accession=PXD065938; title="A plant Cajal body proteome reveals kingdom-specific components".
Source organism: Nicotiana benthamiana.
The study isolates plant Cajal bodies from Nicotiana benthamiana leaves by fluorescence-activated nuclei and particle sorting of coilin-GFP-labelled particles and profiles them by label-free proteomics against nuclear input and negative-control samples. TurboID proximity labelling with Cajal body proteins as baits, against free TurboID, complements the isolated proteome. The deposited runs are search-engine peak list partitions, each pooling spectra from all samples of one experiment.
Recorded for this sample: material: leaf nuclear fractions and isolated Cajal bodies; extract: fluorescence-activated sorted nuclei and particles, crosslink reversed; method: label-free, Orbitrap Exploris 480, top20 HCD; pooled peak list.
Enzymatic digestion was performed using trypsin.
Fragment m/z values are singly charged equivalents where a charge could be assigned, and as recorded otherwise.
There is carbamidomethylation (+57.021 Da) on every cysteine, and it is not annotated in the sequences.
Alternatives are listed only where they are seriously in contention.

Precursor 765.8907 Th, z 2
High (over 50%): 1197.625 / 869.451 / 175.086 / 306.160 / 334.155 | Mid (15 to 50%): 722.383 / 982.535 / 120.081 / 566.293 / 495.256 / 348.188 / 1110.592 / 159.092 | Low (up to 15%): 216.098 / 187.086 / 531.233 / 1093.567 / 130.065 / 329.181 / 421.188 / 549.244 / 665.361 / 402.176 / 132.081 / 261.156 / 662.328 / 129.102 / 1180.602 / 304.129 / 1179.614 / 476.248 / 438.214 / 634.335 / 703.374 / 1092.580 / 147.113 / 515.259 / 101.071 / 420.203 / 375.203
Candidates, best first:
1. FWSQIFGVAFSNK (confidence 99%)
Theoretical neutral mass: 1529.7667 Da | Mass error: +0.1 ppm | Matched intensity: 85% | Cleavages seen: 11 of 12 | Neutral mass: 1529.767 Da
Annotated peaks:
m/z 101.071: imm. Q
m/z 120.081: imm. F
m/z 129.102: y1-18
m/z 147.113: y1
m/z 159.092: imm. W
m/z 216.098: internal-SQ
m/z 261.156: y2
m/z 306.160: a2
m/z 329.181: internal-SQI
m/z 334.155: b2
m/z 348.188: y3
m/z 375.203: internal-FGVA
m/z 402.176: internal-WSQ
m/z 421.188: b3
m/z 476.248: internal-SQIF
m/z 495.256: y4
m/z 515.259: internal-WSQI
m/z 531.233: b4-18
m/z 549.244: b4
m/z 566.293: y5
m/z 634.335: a5
m/z 662.328: b5
m/z 665.361: y6
m/z 722.383: y7
m/z 869.451: y8
m/z 982.535: y9
m/z 1092.580: y10-18
m/z 1093.567: y10-17
m/z 1110.592: y10
m/z 1179.614: y11-18
m/z 1180.602: y11-17
m/z 1197.625: y11